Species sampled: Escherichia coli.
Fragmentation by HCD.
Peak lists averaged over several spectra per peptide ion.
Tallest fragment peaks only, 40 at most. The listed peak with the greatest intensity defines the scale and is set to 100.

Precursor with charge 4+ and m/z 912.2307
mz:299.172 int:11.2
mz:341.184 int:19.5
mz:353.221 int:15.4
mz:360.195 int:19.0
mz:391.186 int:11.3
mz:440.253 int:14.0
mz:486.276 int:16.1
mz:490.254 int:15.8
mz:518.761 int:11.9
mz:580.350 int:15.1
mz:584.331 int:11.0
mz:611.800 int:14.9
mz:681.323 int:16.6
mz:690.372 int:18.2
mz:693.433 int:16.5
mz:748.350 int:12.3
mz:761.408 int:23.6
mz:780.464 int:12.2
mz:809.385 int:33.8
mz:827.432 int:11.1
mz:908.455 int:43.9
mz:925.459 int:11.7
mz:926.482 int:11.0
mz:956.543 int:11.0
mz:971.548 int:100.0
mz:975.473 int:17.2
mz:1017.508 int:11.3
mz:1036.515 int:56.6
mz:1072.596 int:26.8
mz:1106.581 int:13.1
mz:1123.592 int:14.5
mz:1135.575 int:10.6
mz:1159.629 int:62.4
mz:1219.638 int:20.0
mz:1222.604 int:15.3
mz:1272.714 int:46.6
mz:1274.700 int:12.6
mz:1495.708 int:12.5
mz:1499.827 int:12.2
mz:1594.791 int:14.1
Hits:
1. IDDHTVQVQWSADVSPALALNILSTPIASIVDEK (confidence 0.99)
Molecular formula: C162H261N41O54
Matched intensity: 69%
Backbone bonds with an ion: 15 of 33
Identified fragments: int ALN = 299.172, int PALA = 353.221, y3 = 391.186, y9^2 = 486.276, y4 = 490.254, b9^2 = 518.761, int PALALN = 580.350, b10^2 = 611.800, b6 = 681.323, y6 = 690.372, b13^2 = 748.350, y7 = 761.408, b7 = 809.385, b8 = 908.455, y9 = 971.548, b19^2 = 1017.508, b9 = 1036.515, y10 = 1072.596, y11 = 1159.629, b10 = 1222.604, y12 = 1272.714